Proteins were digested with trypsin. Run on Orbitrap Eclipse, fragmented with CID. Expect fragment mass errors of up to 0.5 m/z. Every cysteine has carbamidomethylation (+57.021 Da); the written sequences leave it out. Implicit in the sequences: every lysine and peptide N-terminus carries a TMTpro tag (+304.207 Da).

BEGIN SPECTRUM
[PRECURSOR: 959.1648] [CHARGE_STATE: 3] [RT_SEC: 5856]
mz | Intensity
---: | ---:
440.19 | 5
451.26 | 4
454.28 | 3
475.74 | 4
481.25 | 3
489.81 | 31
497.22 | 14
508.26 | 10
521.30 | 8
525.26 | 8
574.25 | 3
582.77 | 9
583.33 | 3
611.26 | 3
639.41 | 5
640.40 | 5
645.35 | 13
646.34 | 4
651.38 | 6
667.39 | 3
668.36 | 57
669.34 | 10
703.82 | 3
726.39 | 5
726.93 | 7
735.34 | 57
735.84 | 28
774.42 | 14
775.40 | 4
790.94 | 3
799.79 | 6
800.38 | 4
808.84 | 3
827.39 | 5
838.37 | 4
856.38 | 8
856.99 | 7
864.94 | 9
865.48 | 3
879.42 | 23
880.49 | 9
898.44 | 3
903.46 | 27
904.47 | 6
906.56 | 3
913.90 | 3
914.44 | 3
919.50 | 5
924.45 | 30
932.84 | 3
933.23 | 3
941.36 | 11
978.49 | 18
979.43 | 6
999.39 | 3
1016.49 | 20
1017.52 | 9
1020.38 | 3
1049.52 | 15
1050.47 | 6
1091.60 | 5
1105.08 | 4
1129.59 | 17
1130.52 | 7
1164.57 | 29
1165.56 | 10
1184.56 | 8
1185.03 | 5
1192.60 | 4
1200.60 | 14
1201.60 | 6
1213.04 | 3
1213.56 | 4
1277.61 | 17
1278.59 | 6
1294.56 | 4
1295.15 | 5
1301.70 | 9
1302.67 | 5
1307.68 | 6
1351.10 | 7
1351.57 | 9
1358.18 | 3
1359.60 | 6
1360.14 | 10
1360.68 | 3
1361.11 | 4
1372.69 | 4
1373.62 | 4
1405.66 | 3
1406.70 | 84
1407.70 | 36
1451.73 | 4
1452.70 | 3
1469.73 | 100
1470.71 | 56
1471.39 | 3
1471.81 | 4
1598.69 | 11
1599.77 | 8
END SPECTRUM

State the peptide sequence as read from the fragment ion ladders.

Precursor (3+) at m/z 959.1648: neutral mass 2874.473 Da.

y ladder from the C-terminus, baseline water + proton = 19.018:
y 451.26: +432.24 = tentatively K(+304.21)
y 508.26: +57.00 = G
y 645.35: +137.09 = H
y 774.42: +129.07 = E
y 903.46: +129.04 = E
y 1016.49: +113.03 = L/I
y 1129.59: +113.10 = L/I
y 1200.60: +71.01 = A
y 1301.70: +101.10 = T
y 1372.69: +70.99 = A
y 1469.73: +97.04 = P
y 1598.69: +128.96 = E
MH+ - last y ion: 1276.79 = residues not identified by this step

The b series goes from the N-terminus, and its starting value is a proton (1.007):
b2 521.30: +520.29 = possibly D + T, or E + S, after taking off the terminal +304.21 (order not shown)
b3 668.36: +147.06 = F
b5 879.42: +211.06 = possibly N + P (order not shown)
b6 978.49: +99.07 = V
b7 1049.52: +71.03 = A
b8 1164.57: +115.05 = D
b9 1277.61: +113.04 = L/I
b10 1406.70: +129.09 = E

Partial sequence: <gap 520.29>F<gap 211.06>VADLEPATALLEEHG<gap 432.24>. Any L could be I.

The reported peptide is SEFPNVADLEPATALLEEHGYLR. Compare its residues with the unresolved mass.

The gap of 520.29 is [TMTpro]-SE, calculated 520.282.
The gap of 211.06 is PN, calculated 211.096.
The gap of 432.24 is YLR, calculated 432.249.
Whole peptide: calculated 2874.472 Da, measured 2874.473.

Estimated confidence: 99%
What each peak is:
451.26 y3
489.81 b6^2
508.26 y4
521.30 b2
582.77 b8^2
645.35 y5
646.34 y5 13C
668.36 b3
669.34 b3 13C
735.34 y13^2
774.42 y6
775.40 y6 13C
838.37 b13^2
864.94 b14-H2O^2
879.42 b5
880.49 b5 13C
903.46 y7
904.47 y7 13C
913.90 y16^2
978.49 b6
979.43 b6 13C
1016.49 y8
1017.52 y8 13C
1049.52 b7
1050.47 b7 13C
1129.59 y9
1130.52 y9 13C
1164.57 b8
1165.56 b8 13C
1184.56 b19^2
1200.60 y10
1201.60 y10 13C
1277.61 b9
1278.59 b9 13C
1301.70 y11
1302.67 y11 13C
1351.57 b22^2
1372.69 y12
1373.62 y12 13C
1406.70 b10
1407.70 b10 13C
1451.73 y13-H2O
1469.73 y13
1470.71 y13 13C
1598.69 y14
1599.77 y14 13C